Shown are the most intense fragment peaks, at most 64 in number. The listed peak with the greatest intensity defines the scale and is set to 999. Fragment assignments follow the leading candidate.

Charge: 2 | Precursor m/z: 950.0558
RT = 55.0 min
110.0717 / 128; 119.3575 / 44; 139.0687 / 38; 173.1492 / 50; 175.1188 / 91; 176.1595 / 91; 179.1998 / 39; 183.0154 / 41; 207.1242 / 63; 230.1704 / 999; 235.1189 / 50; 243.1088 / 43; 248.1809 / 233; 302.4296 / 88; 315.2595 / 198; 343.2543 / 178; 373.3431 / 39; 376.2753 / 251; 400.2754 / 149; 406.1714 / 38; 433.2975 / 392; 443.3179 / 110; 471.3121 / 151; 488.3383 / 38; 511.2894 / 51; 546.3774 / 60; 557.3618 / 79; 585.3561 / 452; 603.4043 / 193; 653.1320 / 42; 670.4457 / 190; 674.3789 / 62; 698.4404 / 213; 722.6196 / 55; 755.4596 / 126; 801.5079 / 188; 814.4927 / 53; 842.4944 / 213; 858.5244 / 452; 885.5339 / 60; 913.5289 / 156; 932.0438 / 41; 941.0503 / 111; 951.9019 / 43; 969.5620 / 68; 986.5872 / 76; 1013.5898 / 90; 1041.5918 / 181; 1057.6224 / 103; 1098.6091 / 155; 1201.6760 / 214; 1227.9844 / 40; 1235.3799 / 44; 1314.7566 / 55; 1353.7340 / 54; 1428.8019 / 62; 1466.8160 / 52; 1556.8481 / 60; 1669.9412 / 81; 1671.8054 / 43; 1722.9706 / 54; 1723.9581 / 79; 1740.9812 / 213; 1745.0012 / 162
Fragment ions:
* 376.2753 = y1
* 433.2975 = y2
* 546.3774 = y3
* 603.4043 = y4
* 801.5079 = y6
* 858.5244 = y7
* 986.5872 = y8
* 1057.6224 = y9
* 1201.6760 = y11
* 1314.7566 = y12
* 1428.8019 = y13
* 1556.8481 = y15
* 343.2543 = b1
* 400.2754 = b2
* 471.3121 = b3
* 585.3561 = b4
* 698.4404 = b5
* 755.4596 = b6
* 842.4944 = b7
* 913.5289 = b8
* 1041.5918 = b9
* 1098.6091 = b10
* 1353.7340 = b13
* 1466.8160 = b14
* 969.5620 = y8-NH3
* 315.2595 = a1
* 443.3179 = a3
* 557.3618 = a4
* 670.4457 = a5
* 885.5339 = a8
* 1013.5898 = a9
* 941.0503 = precursor-H2O++
* 243.1088 = internal GAN
* 230.1704 = cleaved tag
Assignment: (+229.16)-LGANIGSAQGPTGLGK(+229.16) [0.99]
Mass error: -1.1 ppm
Precursor neutral mass: 1898.097 Da
Residues whose order the peaks leave open: P11-T12

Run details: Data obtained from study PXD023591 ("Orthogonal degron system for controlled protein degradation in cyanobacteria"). Derived from Synechococcus elongatus PCC 7942 = FACHB-805. Proteins were cut into peptides with trypsin.